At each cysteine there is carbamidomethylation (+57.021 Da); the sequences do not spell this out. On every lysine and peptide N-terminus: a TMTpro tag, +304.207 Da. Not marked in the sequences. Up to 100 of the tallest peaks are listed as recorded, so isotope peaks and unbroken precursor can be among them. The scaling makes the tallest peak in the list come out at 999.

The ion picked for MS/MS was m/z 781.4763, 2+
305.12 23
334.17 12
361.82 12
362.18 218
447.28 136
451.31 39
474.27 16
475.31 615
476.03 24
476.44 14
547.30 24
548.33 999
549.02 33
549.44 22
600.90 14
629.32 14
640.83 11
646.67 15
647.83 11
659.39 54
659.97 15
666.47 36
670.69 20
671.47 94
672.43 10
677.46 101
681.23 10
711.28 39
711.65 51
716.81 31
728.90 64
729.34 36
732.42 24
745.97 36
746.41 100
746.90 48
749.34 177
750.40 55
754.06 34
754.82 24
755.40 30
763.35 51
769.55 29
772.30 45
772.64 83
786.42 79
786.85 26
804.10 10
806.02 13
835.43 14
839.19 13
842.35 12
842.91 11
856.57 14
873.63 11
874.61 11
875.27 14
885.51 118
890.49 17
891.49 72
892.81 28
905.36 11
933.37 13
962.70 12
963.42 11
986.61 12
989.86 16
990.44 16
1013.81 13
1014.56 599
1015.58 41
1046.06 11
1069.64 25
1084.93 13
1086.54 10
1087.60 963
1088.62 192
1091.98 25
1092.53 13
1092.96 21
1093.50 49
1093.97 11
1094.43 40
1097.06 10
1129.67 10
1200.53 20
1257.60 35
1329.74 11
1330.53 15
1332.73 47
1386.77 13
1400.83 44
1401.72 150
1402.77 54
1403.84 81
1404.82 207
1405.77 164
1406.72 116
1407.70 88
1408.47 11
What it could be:
  GIPVDVEPK: 99%
Modifications: only the fixed ones; Chemical formula: C59[13C]14H122N12[15N]4O20; Calculated mass: 1560.9372 Da; Mass error: +0.5 ppm; Explained intensity: 62%; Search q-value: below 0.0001; Order not shown by the fragments: P3-V4
Peak identities:
362.18	b1
447.28	a2
451.31	y1
475.31	b2
548.33	y2
659.39	y3-H2O
671.47	b4
672.43	b4 M+1
677.46	y3
772.64	prec-H2O(2+)
786.42	b5
885.51	b6
891.49	y5
1014.56	b7
1015.58	b7 M+1
1069.64	y7-H2O
1087.60	y7
1088.62	y7 M+1

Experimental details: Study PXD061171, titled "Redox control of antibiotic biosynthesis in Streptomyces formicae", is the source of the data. Sample organism: Streptomyces formicae. Protease: trypsin. The mass spectrometer used was Orbitrap Eclipse, with CID as the fragmentation method. Fragment masses are of low resolution, good to about 0.5 m/z.